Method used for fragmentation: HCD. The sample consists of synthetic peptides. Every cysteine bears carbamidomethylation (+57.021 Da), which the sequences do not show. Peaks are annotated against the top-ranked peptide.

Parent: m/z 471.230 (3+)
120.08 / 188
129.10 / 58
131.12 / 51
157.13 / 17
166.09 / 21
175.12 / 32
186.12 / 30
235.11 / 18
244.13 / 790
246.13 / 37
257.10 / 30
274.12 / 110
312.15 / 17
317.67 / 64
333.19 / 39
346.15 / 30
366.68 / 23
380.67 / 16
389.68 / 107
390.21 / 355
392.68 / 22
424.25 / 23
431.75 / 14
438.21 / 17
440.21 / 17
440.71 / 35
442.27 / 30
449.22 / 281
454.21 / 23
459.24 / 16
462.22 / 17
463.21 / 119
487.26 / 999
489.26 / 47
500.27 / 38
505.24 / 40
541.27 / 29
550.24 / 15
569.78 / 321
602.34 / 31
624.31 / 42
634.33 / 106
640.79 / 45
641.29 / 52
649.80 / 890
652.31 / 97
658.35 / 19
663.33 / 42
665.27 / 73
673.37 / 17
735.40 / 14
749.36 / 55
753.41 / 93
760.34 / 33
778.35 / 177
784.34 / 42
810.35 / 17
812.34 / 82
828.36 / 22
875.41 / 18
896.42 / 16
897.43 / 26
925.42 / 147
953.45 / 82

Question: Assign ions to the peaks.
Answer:
- y_1 +R, 175.12
- y_3 +SA, 333.19
- y_4 +G, 390.21
- y_5 +P, 487.26
- y_5++, 244.13
- y_6 +F, 634.33
- y_6++, 317.67
- y_7 +D, 749.36
- y_8 +F, 896.42
- y_9 +G, 953.45
- y_10++ +K, 541.27
- y_11++ +G, 569.78
- y_12++ +C, 649.80
- b_2 +IC, 274.12
- b_4 +GK, 459.24
- b_6 +GF, 663.33
- b_7 +D, 778.35
- b_7++, 389.68
- b_8 +F, 925.42
- b_8++, 463.21
- y_12-H2O++, 640.79
- y_12-NH3++, 641.29
- b_7-H2O, 760.34
- b_7-H2O++, 380.67
- b_8-H2O++, 454.21
- a_2, 246.13
- a_8, 897.43
- GK internal, 186.12
- CGK internal, 346.15
- Imm-F, 120.08

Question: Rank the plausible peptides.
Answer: ICGKGFDFPGSAR
Posterior probability: 0.99

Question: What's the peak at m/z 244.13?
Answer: The annotation at m/z 244.13 is y_5++, which stands for the last 5 residues (PGSAR), charge 2+.